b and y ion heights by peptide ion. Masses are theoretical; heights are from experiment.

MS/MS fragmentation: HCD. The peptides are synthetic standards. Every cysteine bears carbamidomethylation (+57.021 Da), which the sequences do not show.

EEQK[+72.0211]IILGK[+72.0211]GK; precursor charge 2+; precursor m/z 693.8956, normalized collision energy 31
147.1128 13 y1
204.1343 32 y2
259.0925 13 b2
404.2504 13 y3
407.2213 1 b6^2
461.2718 78 y4
564.8530 3 y9^2
574.3559 68 y5
587.2672 23 b4
592.3321 5 b9^2
687.4399 100 y6
700.3512 10 b5
800.5240 64 y7
813.4352 3 b6
1000.6401 21 y8
1128.6987 7 y9
1183.6569 1 b9
1257.7413 1 y10

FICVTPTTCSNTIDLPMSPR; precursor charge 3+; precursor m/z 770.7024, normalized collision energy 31
175.1190 13 y1
261.1598 16 b2
272.1717 18 y2
294.1521 20 y5^2
350.6942 3 y6^2
359.2037 15 y3
421.1904 28 b3
464.7497 1 y8^2
490.2442 9 y4
515.2735 2 y9^2
520.2588 10 b4
587.2970 100 y5
615.8110 2 y11^2
621.3065 14 b5
700.3810 41 y6
746.3502 1 y13^2
815.4080 56 y7
819.4069 1 b7
845.4004 3 y15^2
895.9242 3 y16^2
920.4546 3 b8
928.4921 16 y8
1029.5398 9 y9
1143.5826 7 y10
1230.6147 3 y11
1382.6079 1 b12
1390.6454 1 y12
1491.6930 2 y13
1723.8030 1 b15

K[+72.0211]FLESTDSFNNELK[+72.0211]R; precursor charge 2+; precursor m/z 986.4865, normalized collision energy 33
175.1190 27 y1
348.1918 76 b2
375.2350 11 y2
461.2758 69 b3
488.3191 17 y3
590.3184 8 b4
617.3617 6 y4
731.4046 15 y5
845.4476 26 y6
992.5160 19 y7
1079.5480 66 y8
1194.5750 38 y9
1295.6227 39 y10
1382.6547 100 y11
1511.6973 69 y12
1624.7812 62 y13
1771.8497 11 y14

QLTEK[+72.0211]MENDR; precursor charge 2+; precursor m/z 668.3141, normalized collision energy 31
175.1190 45 y1
242.1499 27 b2
290.1459 9 y2
332.6396 1 y5^2
343.1976 7 b3
402.2020 1 b6^2
404.1888 26 y3
432.6976 12 y6^2
472.2402 5 b4
497.2189 3 y7^2
533.2314 54 y4
547.7428 4 y8^2
604.2848 1 y9^2
664.2719 100 y5
672.3563 2 b5
864.3880 67 y6
932.4393 1 b7
993.4306 42 y7
1094.4783 100 y8
1161.5093 1 b9
1207.5624 6 y9

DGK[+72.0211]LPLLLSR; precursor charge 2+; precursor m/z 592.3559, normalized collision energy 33
173.0557 2 b2
175.1190 6 y1
262.1510 4 y2
349.7316 3 y6^2
373.1718 73 b3
375.2350 4 y3
486.2558 2 b4
488.3191 5 y4
583.3086 1 b5
601.4032 3 y5
698.4559 100 y6
811.5400 31 y7
1011.6561 1 y8

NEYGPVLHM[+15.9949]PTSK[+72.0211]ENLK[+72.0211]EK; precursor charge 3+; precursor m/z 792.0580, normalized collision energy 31
147.1128 30 y1
244.0928 100 b2
276.1554 12 y2
407.1561 35 b3
464.1776 96 b4
476.2715 20 y3
561.2303 4 b5
589.3555 7 y4
628.2924 4 b11^2
659.3484 18 y10^2
703.3985 39 y5
732.8661 7 y11^2
801.3956 16 y12^2
832.4411 20 y6
857.9376 6 y13^2
907.4719 5 y14^2
910.4418 3 b8
955.9982 19 y15^2
984.5090 46 y16^2
1057.4772 5 b9
1066.0406 43 y17^2
1114.5306 2 b18^2
1220.6368 1 y9
1317.6897 57 y10
1464.7250 4 y11

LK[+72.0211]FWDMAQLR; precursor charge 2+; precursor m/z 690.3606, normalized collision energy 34
175.1190 43 y1
288.2030 5 y2
314.2074 43 b2
416.2616 5 y3
461.2758 10 b3
487.2987 8 y4
618.3392 33 y5
733.3661 30 y6
762.3821 1 b5
919.4454 46 y7
1066.5139 100 y8
1266.6300 5 y9

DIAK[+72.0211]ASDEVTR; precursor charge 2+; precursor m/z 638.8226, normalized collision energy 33
175.1190 8 y1
229.1183 28 b2
276.1666 3 y2
300.1554 11 b3
375.2350 5 y3
387.1874 2 b7^2
489.2485 7 y8^2
500.2715 5 b4
504.2776 13 y4
524.7671 4 y9^2
571.3086 2 b5
619.3046 11 y5
706.3366 44 y6
777.3737 100 y7
977.4898 28 y8
1048.5270 40 y9

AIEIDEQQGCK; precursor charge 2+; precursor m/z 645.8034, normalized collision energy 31
147.1128 36 y1
185.1284 100 b2
307.1435 5 y2
314.1711 27 b3
364.1649 14 y3
375.1660 1 y6^2
427.2551 1 b4
489.2215 5 y8^2
492.2235 10 y4
542.2820 1 b5
610.2848 1 y10^2
620.2820 11 y5
749.3246 9 y6
799.3832 1 b7
864.3516 48 y7
927.4418 1 b8
977.4357 26 y8
984.4633 1 b9
1106.4783 55 y9
1144.4939 1 b10
1219.5624 1 y10